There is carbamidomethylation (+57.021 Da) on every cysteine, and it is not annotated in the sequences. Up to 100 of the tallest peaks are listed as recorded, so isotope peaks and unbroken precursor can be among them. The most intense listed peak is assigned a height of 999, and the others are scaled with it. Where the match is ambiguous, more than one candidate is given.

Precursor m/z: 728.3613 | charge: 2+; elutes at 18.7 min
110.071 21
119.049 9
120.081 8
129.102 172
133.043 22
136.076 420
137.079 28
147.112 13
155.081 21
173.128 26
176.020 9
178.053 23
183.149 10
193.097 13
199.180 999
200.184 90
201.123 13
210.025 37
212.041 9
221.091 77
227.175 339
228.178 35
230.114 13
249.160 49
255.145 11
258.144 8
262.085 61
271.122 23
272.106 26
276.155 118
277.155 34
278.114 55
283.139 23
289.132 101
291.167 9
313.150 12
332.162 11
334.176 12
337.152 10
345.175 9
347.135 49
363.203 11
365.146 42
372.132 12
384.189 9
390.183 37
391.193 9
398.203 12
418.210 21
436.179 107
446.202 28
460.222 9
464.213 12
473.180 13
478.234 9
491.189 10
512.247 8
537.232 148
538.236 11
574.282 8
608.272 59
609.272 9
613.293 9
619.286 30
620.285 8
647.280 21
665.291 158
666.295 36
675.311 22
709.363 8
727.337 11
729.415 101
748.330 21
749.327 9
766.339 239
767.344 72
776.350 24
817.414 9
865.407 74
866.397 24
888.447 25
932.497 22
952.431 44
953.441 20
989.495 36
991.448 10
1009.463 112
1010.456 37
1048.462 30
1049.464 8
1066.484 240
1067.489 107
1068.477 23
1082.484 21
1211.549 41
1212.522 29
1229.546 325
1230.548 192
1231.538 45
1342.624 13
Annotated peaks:
- imm(C(cam)), 133.04
- imm(Y), 136.08
- imm(Y) M+1, 137.08
- int(VT-CO), 173.13
- int(YG-CO), 193.10
- a2+, 199.18
- a2+ M+1, 200.18
- int(VT), 201.12
- int(YG), 221.09
- b2+, 227.18
- b2+ M+1, 228.18
- int(TGA), 230.11
- int(IY-CO), 249.16
- y2-H2O+, 258.14
- int(TC), 262.09
- y2+, 276.16
- int(IY), 277.16
- int(YGG), 278.11
- int(CK), 289.13
- int(IYG), 334.18
- int(GSVT), 345.18
- int(YGGS), 365.15
- int(TCK), 390.18
- y4+, 537.23
- y4+ M+1, 538.24
- y5+, 608.27
- y5+ M+1, 609.27
- y6-H2O+, 647.28
- y6+, 665.29
- y6+ M+1, 666.30
- y7-H2O+, 748.33
- y7-H2O+ M+1, 749.33
- y7+, 766.34
- y7+ M+1, 767.34
- y8+, 865.41
- y9+, 952.43
- y9+ M+1, 953.44
- y10-H2O+, 991.45
- y10+, 1009.46
- y11-H2O+, 1048.46
- y11-H2O+ M+1, 1049.46
- y11+, 1066.48
- y11+ M+1, 1067.49
- y12-NH3+, 1212.52
- y12+, 1229.55
- y12+ M+1, 1230.55
- y13+, 1342.62
Putative peptide: IIYGGSVTGATCKE
Confidence: high
Other possibilities: n/a
PTMs: only the fixed ones; Molecular formula: C62H102N16O22S; Precursor error: +0.4 ppm; Share of listed intensity explained: 78%; Bond coverage: 11 of 13; Species: Homo sapiens; Neutral mass: 1454.708 Da

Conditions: Origin (species): Homo sapiens. Fragmentation | HCD.